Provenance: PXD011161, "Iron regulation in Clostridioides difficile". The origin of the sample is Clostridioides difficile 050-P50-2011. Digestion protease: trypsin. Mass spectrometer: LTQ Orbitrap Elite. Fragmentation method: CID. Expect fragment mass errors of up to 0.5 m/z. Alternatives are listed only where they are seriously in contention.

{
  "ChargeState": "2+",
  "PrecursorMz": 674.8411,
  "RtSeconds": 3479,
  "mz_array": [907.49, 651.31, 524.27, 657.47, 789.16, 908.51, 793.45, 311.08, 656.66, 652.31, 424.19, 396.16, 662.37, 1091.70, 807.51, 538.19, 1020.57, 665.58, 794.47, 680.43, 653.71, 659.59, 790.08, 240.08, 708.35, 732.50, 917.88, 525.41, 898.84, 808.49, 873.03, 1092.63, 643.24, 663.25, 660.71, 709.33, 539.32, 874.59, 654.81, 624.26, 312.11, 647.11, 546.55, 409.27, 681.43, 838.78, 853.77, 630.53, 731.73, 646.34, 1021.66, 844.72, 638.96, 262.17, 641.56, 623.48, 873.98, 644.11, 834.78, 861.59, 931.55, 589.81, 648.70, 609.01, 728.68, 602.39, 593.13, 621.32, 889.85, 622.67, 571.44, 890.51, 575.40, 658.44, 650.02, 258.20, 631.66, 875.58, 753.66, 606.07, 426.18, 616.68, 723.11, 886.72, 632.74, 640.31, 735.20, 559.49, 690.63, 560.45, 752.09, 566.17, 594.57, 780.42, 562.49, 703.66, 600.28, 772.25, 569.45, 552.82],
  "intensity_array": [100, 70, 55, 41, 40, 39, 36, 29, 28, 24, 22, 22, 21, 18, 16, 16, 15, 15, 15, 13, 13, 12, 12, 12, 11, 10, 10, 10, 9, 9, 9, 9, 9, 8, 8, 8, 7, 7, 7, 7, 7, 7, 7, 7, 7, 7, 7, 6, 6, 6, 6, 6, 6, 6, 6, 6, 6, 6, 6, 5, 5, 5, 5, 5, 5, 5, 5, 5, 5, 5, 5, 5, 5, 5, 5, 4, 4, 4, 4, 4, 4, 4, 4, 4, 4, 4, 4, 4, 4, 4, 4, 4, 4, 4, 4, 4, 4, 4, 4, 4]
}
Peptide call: EQAINLGVDFDK
Chance of being right: 99%
Share of listed intensity explained: 49%; Residues whose order the peaks leave open: E1-Q2, D11-K12
Annotated peaks: 240.08 [b2-H2O], 258.20 [b2], 262.17 [y2], 311.08 [b3-H2O], 409.27 [y3], 424.19 [b4-H2O], 524.27 [y4], 525.41 [y4 isotope], 623.48 [y5], 651.31 [b6-H2O], 652.31 [b6-H2O isotope], 662.37 [y6-H2O], 680.43 [y6], 681.43 [y6 isotope], 708.35 [b7-H2O], 793.45 [y7], 794.47 [y7 isotope], 807.51 [b8-H2O], 907.49 [y8], 908.51 [y8 isotope], 1020.57 [y9], 1021.66 [y9 isotope], 1091.70 [y10], 1092.63 [y10 isotope]